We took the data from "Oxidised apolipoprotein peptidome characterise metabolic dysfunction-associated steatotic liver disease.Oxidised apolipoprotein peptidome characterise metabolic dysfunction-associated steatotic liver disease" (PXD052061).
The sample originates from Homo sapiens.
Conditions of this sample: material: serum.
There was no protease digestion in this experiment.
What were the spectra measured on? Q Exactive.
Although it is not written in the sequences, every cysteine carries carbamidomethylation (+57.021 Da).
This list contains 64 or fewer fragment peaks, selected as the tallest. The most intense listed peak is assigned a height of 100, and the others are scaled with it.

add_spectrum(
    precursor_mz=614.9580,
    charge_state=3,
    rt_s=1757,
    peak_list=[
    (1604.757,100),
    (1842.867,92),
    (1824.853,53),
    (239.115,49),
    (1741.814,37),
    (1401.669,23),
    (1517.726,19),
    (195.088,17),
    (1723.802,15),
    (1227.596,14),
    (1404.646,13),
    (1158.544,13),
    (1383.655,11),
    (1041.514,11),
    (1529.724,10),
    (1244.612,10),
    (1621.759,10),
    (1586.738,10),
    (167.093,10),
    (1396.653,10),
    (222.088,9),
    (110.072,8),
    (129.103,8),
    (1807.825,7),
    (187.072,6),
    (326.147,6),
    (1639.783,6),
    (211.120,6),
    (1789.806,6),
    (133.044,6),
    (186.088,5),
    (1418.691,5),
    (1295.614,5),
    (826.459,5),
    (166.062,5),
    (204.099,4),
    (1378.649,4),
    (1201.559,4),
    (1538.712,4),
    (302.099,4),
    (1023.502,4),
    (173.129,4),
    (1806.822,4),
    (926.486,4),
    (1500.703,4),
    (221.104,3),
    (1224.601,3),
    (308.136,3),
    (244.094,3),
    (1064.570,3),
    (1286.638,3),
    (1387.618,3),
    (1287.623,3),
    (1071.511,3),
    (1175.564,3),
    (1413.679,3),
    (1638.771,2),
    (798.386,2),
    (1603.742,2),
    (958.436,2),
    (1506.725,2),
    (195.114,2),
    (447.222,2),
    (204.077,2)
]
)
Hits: {"THSLCPRLVCGDKDQG": "secure, 99%"}
Mods: only the fixed ones | Molecular formula: C74H123N25O26S2 | Calculated mass: 1841.8513 Da | Precursor mass error: +0.5 ppm | Share of listed intensity explained: 63% | Bond coverage: 9 of 15 | Protein: Apolipoprotein C-IV (APOC4, P55056) | Protein's organism: Homo sapiens | Precursor neutral mass: 1841.852 Da | Order not fixed by the main ion series: P6-V9, G11-D12, K13-D14, Q15-G16
Assigned peaks: immonium H = 110.07, immonium C(cam) = 133.04, y2-H2O = 186.09, y2-NH3 = 187.07, y2 = 204.10, a2 = 211.12, b2-H2O = 221.10, b2 = 239.12, int(DQ) = 244.09, y3-NH3 = 302.10, b3-H2O = 308.14, b3 = 326.15, y4 = 447.22, b9 = 1064.57, b10 = 1224.60, y11 = 1244.61, b12-H2O = 1378.65, y12-NH3 = 1387.62, b12 = 1396.65, y12 = 1404.65, y13-NH3 = 1500.70, b13-H2O = 1506.73, y13 = 1517.73, y14-H2O = 1586.74, y14 = 1604.76, b14-H2O = 1621.76, b14 = 1639.78, y15-H2O = 1723.80, y15 = 1741.81, parent = 1842.87